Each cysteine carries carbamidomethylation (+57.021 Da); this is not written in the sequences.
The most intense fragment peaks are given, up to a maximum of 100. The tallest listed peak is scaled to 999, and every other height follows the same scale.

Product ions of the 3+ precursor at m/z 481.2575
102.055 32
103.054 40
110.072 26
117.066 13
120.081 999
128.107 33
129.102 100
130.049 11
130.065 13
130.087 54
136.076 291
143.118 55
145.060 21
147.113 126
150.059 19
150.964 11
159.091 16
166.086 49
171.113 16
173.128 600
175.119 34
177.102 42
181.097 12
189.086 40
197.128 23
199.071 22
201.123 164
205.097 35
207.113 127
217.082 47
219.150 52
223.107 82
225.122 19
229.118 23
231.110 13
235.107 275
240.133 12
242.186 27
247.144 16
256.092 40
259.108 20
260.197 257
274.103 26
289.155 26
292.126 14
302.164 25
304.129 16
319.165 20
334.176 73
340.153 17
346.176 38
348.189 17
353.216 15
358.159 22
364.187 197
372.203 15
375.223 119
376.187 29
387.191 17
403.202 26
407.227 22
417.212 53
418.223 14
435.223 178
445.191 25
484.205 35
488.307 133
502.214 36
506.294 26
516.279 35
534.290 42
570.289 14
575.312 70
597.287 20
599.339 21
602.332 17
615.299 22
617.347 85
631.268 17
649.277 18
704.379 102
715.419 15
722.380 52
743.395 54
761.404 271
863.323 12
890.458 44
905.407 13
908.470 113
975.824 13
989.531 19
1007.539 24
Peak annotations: 147.113 (y1); 260.197 (y2); 375.223 (y3); 488.307 (y4); 617.347 (y5); 704.379 (y6); 761.404 (y7); 908.470 (y8); 1007.539 (y9); 201.123 (b2); 364.187 (b3); 435.223 (b4); 534.290 (b5); 129.102 (y1-18); 130.087 (y1-17); 242.186 (y2-18); 599.339 (y5-18); 743.395 (y7-18); 372.203 (y7-18^2+); 890.458 (y8-18); 989.531 (y9-18); 346.176 (b3-18); 417.212 (b4-18); 516.279 (b5-18); 173.128 (a2); 407.227 (a4); 506.294 (a5); 117.066 (GS-28 internal); 143.118 (AV-28 internal); 145.060 (GS internal); 171.113 (AV internal); 177.102 (FG-28 internal); 189.086 (SE-28 internal); 199.071 (SE-18 internal); 205.097 (FG internal); 207.113 (YA-28 internal); 217.082 (SE internal); 219.150 (VF-28 internal); 229.118 (ID internal); 235.107 (YA internal); 247.144 (VF internal); 256.092 (GSE-18 internal); 274.103 (GSE internal); 334.176 (YAV internal); 348.189 (IYA internal); 358.159 (EID internal); 445.191 (SEID internal); 102.055 (imm. E); 120.081 (imm. F); 136.076 (imm. Y)
Sequence: SIYAVFGSEIDLK
Confidence: 0.99
PTMs: none
Monoisotopic mass: 1440.7500 Da
Share of listed intensity explained: 84%
Bond coverage: 11 of 12
Protein: Platelet glycoprotein 4 (Cd36, Q08857)
Location: 274-286
Protein's organism: Mus musculus
Measured neutral mass: 1440.751 Da
Residues the ladder does not order: S1-I2

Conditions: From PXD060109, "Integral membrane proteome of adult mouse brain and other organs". In terms of species, the sample is from Mus musculus. Experimental condition: genotype: wild type; material: spleen; extract: integral membrane fraction (carbonate-extracted); time: adult. The proteins had been digested by trypsin.